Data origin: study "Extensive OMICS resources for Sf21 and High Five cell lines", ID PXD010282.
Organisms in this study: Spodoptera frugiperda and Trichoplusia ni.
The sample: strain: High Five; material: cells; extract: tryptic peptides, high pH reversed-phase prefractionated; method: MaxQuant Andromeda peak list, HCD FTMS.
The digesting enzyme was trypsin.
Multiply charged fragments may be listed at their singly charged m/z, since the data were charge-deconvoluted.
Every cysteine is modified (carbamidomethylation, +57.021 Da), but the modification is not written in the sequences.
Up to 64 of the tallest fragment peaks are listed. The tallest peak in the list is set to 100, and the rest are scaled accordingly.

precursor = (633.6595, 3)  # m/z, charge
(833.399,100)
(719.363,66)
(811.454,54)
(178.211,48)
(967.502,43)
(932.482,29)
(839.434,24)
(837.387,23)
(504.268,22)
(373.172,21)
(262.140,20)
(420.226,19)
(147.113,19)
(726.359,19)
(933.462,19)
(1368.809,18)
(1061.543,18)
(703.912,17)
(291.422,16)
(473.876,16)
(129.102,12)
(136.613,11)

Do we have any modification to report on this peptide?
Yes, this peptide has oxidation on M5.

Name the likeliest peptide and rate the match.
1) KAHIM[Oxidation]EIQVNGGTIEDK (very high, 99%)

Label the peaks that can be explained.
y1-H2O (129.102), y1 (147.113), y2 (262.140), y3-H2O (373.172), b7²⁺ (420.226), y4 (504.268), y7 (719.363), b6 (726.359), y8 (833.399), b8 (967.502)

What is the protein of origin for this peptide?
Ribosomal protein L3 (LOC118273128, Q8WQI9, Spodoptera frugiperda), residues 177 to 193 (other genes whose proteins hold it: 1).